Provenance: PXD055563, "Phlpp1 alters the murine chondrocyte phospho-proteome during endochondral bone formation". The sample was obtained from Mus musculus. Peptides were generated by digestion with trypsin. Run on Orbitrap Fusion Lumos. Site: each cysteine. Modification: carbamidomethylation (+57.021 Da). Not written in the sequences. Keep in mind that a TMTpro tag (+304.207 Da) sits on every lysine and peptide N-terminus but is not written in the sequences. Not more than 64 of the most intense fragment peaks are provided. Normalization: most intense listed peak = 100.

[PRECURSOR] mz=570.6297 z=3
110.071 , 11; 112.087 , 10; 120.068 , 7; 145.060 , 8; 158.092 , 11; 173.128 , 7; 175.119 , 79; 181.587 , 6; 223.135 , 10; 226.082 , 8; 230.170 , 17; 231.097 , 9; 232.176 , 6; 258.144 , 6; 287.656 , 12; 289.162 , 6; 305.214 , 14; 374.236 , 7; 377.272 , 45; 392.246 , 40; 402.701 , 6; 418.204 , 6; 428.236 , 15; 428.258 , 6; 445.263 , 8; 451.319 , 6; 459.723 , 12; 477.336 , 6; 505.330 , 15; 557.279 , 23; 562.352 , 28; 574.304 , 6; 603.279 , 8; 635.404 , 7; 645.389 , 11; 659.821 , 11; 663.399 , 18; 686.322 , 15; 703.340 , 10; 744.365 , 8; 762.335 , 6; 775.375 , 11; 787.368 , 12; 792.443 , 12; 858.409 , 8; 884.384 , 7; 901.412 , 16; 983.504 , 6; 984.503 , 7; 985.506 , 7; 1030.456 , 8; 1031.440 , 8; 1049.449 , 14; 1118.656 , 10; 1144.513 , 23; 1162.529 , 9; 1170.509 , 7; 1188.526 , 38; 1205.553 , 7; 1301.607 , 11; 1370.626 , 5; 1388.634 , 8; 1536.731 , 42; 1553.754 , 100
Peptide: SIGTENTEENRR
P(correct): 99%
Could also be: none close
Formula: C62[13C]7H117N21[15N]2O27 | Calculated monoisotopic mass: 1708.8665 Da | Measured neutral mass: 1708.867 Da | Residues the ladder does not order: T7-E8, N10-R11
Peak identities: y1 +R = 175.119; y3 +NR = 445.263; y3(2+) = 223.135; y4 +E = 574.304; y4(2+) = 287.656; y6(2+) +TE = 402.701; y7(2+) +N = 459.723; y10 +GTE = 1205.553; y10(2+) = 603.279; y11(2+) +I = 659.821; b1 +S = 392.246; b2 +I = 505.330; b3 +G = 562.352; b4 +T = 663.399; b5 +E = 792.443; y1-17 = 158.092; y3-17 = 428.236; y4-17 = 557.279; y5-17 = 686.322; y6-17 = 787.368; y7-17 = 901.412; y8-17 = 1030.456; y10-17 = 1188.526; y11-17 = 1301.607; b4-18 = 645.389; a2 = 477.336; a4 = 635.404; internal TE = 231.097; R-17 immonium = 112.087; cleaved tag = 305.214